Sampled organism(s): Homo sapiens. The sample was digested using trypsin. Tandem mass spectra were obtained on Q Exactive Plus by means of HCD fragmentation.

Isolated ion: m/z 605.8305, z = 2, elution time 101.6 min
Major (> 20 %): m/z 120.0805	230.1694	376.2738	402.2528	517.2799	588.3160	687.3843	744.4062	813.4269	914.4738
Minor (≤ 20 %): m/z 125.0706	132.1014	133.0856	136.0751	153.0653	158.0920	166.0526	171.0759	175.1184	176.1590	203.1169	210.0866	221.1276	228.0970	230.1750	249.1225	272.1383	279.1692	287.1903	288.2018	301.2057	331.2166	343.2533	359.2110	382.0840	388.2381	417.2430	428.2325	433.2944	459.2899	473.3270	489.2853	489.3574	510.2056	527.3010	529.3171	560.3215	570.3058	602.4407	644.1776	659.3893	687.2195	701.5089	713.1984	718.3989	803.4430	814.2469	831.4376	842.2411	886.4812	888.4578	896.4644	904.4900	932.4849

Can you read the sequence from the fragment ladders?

The precursor has m/z 605.8305 and charge 2+, which gives a neutral mass of 1209.646 Da.

b-ion series, N-terminus onward, starting at 1.007 (a proton):
b1 287.1903: +286.1830 = G with the terminal +229.16
b2 388.2381: +101.0478 = T
b3 517.2799: +129.0418 = E
b4 588.3160: +71.0361 = A
b5 687.3843: +99.0683 = V
b6 744.4062: +57.0219 = G
b7 831.4376: +87.0314 = S
b8 932.4849: +101.0473 = T
Last b -> MH+ - H2O (whole peptide): 260.16 = tentatively F + L/I, order unknown

These singly charged ions give only part of the sequence: (tmt)-GTEAVGST{260.16}.

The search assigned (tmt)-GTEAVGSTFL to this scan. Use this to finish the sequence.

260.16 = FL (calculated 260.152)
Total: 1209.644 Da calculated, 1209.646 Da from the precursor.

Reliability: very high
Peaks accounted for: 132.1014 y1 | 279.1692 y2 | 287.1903 b1 | 388.2381 b2 | 517.2799 b3 | 588.3160 b4 | 687.3843 b5 | 744.4062 b6 | 831.4376 b7 | 932.4849 b8 | 570.3058 b4-H2O | 813.4269 b7-H2O | 914.4738 b8-H2O | 489.2853 a3 | 560.3215 a4 | 659.3893 a5 | 803.4430 a7 | 904.4900 a8 | 221.1276 internal TF-CO | 249.1225 internal TF | 120.0805 imm(F) | 230.1694 cleaved tag